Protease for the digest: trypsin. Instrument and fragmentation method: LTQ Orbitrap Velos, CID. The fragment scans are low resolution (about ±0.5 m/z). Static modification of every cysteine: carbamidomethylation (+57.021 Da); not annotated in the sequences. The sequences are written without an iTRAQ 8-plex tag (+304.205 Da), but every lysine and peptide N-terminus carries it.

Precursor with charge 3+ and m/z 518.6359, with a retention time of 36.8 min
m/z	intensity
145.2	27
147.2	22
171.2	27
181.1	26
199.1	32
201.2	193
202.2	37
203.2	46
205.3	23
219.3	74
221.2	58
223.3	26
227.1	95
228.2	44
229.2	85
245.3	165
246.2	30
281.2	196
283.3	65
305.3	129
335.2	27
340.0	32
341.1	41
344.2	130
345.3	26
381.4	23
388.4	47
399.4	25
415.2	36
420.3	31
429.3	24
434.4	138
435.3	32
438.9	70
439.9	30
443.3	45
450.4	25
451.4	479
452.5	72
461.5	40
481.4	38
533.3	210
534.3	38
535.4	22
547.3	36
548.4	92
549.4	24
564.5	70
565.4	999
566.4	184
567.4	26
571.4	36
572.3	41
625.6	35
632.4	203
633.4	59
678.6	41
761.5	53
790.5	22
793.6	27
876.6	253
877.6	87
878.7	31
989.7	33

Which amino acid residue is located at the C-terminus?
Lysine (K).

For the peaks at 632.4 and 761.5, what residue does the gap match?
Delta = 129.1; match: glutamate (E) (residue mass 129.0).

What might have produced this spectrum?
EVVEDINK (prob. 0.99)

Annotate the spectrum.
565.4 y2
451.4 y1
876.6 b5
533.3 b2
632.4 b3
566.4 y2 isotope
434.4 b1
548.4 y2-NH3
877.6 b5 isotope
452.5 y1 isotope
438.9 b5^2
633.4 b3 isotope
761.5 b4
678.6 y3
534.3 b2 isotope
989.7 b6
435.3 b1 isotope
793.6 y4
549.4 y2-NH3 isotope
381.4 b4^2